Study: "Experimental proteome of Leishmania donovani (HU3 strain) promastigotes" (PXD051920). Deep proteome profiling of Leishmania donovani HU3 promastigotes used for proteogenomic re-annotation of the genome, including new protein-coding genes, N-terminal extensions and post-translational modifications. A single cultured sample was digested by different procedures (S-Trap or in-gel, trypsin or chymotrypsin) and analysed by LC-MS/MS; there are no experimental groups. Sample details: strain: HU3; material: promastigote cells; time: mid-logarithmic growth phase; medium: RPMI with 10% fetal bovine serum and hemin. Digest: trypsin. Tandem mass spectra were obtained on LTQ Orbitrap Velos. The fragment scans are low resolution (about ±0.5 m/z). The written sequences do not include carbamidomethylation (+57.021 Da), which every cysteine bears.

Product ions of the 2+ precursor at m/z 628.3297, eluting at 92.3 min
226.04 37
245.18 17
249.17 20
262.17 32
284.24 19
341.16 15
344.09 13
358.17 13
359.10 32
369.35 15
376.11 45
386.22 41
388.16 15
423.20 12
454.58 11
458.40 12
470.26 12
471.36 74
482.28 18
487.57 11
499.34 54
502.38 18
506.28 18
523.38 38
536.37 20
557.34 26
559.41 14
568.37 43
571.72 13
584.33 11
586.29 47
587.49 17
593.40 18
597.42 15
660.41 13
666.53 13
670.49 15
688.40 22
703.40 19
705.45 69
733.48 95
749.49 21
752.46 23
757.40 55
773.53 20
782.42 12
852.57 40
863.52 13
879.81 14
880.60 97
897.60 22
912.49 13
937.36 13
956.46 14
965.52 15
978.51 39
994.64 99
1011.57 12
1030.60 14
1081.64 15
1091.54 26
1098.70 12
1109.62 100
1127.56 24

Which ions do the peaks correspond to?
y2 +DK	262.17
y3 +N	376.11
y4 +F	523.38
y5 +F	670.49
y6 +S	757.40
y8^2 +AI	471.36
b4	386.22
b5 +I	499.34
b6 +S	586.29
b7 +F	733.48
b8 +F	880.60
b9 +N	994.64
b10 +D	1109.62
y2-NH3	245.18
y4-NH3	506.28
b5-NH3	482.28
b6-H2O	568.37
b8-NH3	863.52
b10-H2O	1091.54
y3-H2O or a4	358.17
b6 iso1	587.49

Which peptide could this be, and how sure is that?
RGTAISFFNDK, high, 99%

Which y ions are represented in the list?
y2, y3, y4, y5, y6 and y8.

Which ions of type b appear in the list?
b4, b5, b6, b7, b8, b9 and b10.

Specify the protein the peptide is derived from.
Probable eukaryotic initiation factor 4A (LDBPK_320410, A0A3Q8IF94), residues 484 to 494 (shared; other genes: 2).